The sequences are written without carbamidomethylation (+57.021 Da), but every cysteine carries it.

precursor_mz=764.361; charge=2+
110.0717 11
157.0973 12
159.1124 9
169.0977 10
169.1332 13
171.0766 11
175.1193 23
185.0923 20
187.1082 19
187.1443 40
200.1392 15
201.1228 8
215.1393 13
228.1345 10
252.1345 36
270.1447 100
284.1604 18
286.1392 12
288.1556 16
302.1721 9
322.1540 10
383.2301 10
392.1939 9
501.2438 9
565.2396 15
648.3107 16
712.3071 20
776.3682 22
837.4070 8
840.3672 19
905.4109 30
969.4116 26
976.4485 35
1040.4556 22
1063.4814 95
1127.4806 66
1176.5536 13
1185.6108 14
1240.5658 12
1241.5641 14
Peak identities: y1 175.12; y2 322.15; y4 565.24; y5 712.31; y6 840.37; y7 969.41; y8 1040.46; y9 1127.48; y10 1240.57; b2 187.11; b3 288.16; y4-64 501.24; y5-64 648.31; y6-64 776.37; y7-64 905.41; y8-64 976.45; y9-64 1063.48; b2-18 169.10; b3-18 270.14; b4-18 383.23; a2 159.11; int TI-28 187.14; int IS 201.12; int TI 215.14; int STI-18 284.16; int STI 302.17; y10 M+1 1241.56
Proposed peptide: VSTISAEQFNEM[+15.9949]R (99%)
Calculated monoisotopic mass: 1526.7035 Da; Intensity explained: 79%; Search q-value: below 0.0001; Protein's organism: Caenorhabditis elegans; Measured neutral mass: 1526.707 Da; Stretches of unproven order: V1-S2, N10-E11

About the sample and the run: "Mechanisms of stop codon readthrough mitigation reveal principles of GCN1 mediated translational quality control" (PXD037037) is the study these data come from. Organisms in this study: Caenorhabditis elegans and Homo sapiens. Proteolysis was carried out with trypsin. The peptide ions were fragmented by HCD; the mass spectrometer was Q Exactive HF.